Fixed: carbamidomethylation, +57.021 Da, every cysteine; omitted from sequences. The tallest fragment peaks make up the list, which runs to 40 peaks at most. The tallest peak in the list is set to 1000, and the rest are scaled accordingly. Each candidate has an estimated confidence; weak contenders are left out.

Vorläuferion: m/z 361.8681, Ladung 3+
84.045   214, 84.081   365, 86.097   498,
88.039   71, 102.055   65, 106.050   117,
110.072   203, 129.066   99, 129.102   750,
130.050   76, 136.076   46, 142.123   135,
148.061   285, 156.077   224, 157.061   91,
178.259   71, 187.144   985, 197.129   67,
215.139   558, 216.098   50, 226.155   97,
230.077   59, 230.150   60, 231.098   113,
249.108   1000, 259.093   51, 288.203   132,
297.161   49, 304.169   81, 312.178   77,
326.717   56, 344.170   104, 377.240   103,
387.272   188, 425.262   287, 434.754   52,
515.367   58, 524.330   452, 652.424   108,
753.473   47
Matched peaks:
84.081	imm K-NH3
86.097	imm L/I
88.039	imm D
110.072	imm H
156.077	y1
216.098	b2
312.178	y2
326.717	y5++
377.240	y6++
425.262	y3
434.754	y7++
524.330	y4
652.424	y5
753.473	y6
Best candidate: TNDTKVLRH
Probability: 99%
Elemental formula: C45H78N16O15 | Theoretical neutral mass: 1082.5833 Da | Share of listed intensity explained: 32% | Cleavages seen: 7 of 8 | From protein: Keratin, type I cytoskeletal 18 (KRT18, P05783) | Residues: 422-430 | Order not shown by the fragments: T1-N2

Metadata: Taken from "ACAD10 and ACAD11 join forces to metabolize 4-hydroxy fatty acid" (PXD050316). This sample is of Homo sapiens origin. The study examines how ACAD10 and ACAD11 metabolize 4-hydroxy fatty acids and how ACAD10 is internally cleaved during maturation. This dataset contains proteomic analysis of HA-tagged ACAD10 pulled down from HepG2 cells, used to map the internal cleavage site of ACAD10 by searching with trypsin or GluC (semi-specific) digestion settings. Sample details: material: cell lysate affinity pull-down; extract: anti-HA pull-down. Proteins were digested with Glu-C. Fragment spectra were generated by HCD and measured on Orbitrap Fusion Lumos.